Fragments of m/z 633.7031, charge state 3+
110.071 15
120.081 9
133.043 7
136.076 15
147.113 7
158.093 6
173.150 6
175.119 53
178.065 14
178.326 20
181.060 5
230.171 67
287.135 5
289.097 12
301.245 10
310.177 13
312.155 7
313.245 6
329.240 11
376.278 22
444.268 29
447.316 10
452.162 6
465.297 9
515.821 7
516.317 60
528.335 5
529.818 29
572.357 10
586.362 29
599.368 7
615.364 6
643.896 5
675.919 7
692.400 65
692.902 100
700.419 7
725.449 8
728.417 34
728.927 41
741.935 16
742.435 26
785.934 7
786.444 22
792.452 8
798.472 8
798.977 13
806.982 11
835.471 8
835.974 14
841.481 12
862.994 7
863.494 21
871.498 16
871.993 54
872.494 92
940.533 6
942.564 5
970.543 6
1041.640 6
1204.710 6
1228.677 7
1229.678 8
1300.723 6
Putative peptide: (tmt)-VDGAK(tmt)ELPDVLER (almost certain, 99%)
Formula: C78[13C]8H145N19[15N]2O26 | Precursor error: -0.2 ppm | Bonds covered: 9 of 12 | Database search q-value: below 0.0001 | Protein: Prolyl endopeptidase (PREP, P48147) | Location: 158-170 | Taxon: Homo sapiens | Order not shown by the fragments: G3-K5, P8-D9
Marked peaks:
110.071 15 unknown
120.081 9 unknown
133.043 7 unknown
136.076 15 unknown
147.113 7 unknown
158.093 6 y1-NH3
173.150 6 unknown
175.119 53 y1
178.065 14 unknown
178.326 20 unknown
181.060 5 unknown
230.171 67 intact tag
287.135 5 y2-NH3
289.097 12 unknown
301.245 10 a1
310.177 13 unknown
312.155 7 int. PDV
313.245 6 unknown
329.240 11 b1
376.278 22 unknown
444.268 29 b2
447.316 10 unknown
452.162 6 unknown
465.297 9 b5^2+
515.821 7 unknown
516.317 60 y4
528.335 5 unknown
529.818 29 b6^2+
572.357 10 unknown
586.362 29 b7^2+
599.368 7 unknown
615.364 6 int. GAK(tmt)E
643.896 5 unknown
675.919 7 unknown
692.400 65 b9^2+
692.902 100 b9^2+ M+1
700.419 7 unknown
725.449 8 unknown
728.417 34 unknown
728.927 41 unknown
741.935 16 b10^2+
742.435 26 b10^2+ M+1
785.934 7 y12^2+
786.444 22 unknown
792.452 8 unknown
798.472 8 b11^2+
798.977 13 b11^2+ M+1
806.982 11 unknown
835.471 8 unknown
835.974 14 unknown
841.481 12 y7
862.994 7 b12^2+
863.494 21 unknown
871.498 16 unknown
871.993 54 unknown
872.494 92 unknown
940.533 6 unknown
942.564 5 unknown
970.543 6 unknown
1041.640 6 unknown
1204.710 6 unknown
1228.677 7 unknown
1229.678 8 unknown
1300.723 6 unknown

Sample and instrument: This sample is of Homo sapiens origin. The protease here was trypsin. Instrument: Orbitrap Fusion Lumos, HCD.